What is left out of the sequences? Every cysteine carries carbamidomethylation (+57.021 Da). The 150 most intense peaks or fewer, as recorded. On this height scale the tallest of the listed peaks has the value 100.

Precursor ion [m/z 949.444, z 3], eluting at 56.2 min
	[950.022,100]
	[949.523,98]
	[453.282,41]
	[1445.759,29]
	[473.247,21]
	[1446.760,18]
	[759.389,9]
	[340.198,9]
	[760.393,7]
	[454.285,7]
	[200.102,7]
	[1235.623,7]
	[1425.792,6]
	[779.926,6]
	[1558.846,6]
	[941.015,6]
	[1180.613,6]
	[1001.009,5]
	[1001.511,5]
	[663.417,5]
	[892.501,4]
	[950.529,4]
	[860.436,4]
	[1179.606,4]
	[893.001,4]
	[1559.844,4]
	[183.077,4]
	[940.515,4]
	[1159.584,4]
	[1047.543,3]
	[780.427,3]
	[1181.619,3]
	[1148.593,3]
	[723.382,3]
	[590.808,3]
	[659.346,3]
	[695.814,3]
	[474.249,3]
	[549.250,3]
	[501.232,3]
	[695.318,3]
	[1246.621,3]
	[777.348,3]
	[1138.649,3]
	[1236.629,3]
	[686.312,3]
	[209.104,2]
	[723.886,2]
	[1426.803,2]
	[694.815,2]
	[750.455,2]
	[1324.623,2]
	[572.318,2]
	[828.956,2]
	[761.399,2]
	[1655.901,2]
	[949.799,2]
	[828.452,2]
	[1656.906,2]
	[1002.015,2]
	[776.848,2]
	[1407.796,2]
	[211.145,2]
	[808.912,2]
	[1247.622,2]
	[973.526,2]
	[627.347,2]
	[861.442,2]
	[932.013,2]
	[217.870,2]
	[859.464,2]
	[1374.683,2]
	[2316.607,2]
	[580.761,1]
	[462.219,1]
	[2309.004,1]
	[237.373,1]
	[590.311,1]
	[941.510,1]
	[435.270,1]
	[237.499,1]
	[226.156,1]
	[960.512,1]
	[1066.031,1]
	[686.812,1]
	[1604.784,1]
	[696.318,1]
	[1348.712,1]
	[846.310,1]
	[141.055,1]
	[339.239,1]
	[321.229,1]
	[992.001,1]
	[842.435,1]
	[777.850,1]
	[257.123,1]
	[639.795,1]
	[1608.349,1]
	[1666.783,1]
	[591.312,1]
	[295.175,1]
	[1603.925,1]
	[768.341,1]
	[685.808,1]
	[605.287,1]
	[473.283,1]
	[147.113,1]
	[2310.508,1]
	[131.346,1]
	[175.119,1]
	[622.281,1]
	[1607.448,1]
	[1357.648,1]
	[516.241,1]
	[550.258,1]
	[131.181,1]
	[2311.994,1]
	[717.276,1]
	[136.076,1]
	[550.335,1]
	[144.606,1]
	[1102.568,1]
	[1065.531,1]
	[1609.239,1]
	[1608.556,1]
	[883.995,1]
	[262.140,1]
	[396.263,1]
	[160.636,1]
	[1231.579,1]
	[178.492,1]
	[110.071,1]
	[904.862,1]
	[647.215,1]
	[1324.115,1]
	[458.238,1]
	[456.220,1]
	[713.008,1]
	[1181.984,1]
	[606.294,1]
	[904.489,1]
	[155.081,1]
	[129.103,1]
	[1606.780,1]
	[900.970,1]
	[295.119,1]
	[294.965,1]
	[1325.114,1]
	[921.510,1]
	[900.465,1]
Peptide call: AQGEDTDEPSSIK(+114.04)QSGEITPISAEDK
Match confidence: almost certain, 99%
Other contenders: nothing close
Modifications: a diglycine remnant of ubiquitin on K13
Intensity explained: 14%
Bond coverage: 16 of 25
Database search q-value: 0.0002
Protein: Uncharacterized protein (A0A0F7SNX6)
Residues: 116-141
Organism: Phaffia rhodozyma
Observed mass: 2845.310 Da
Labelled peaks: 759.389 y7, 760.393 y7 M+1, 200.102 b2, 1001.009 y18++, 1001.511 y18++ M+1, 860.436 y8, 183.077 b2-NH3, 1159.584 y11, 549.250 y5, 1246.621 y12, 1324.623 y24++ M+1, 761.399 y7 M+2, 1002.015 y18++ M+2, 808.912 y14++, 1247.622 y12 M+1, 973.526 y9, 861.442 y8 M+1, 1374.683 y13, 462.219 y4, 1066.031 y19++ M+1, 846.310 b8, 992.001 y18-H2O++, 842.435 y8-H2O, 257.123 b3, 147.113 y1, 1357.648 y13-NH3, 550.258 y5 M+1, 717.276 b7, 1102.568 y10, 1065.531 y19++, 262.140 y2, 1324.115 y24++, 129.103 y1-H2O, 900.970 y16-NH3++ M+1, 1325.114 y24++ M+2, 900.465 y16-NH3++

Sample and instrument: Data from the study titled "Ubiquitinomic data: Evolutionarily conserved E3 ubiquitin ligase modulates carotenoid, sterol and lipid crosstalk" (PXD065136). Species: Phaffia rhodozyma. Protein cleavage by trypsin. The instrument in this experiment was Q Exactive HF-X; ions were fragmented by HCD.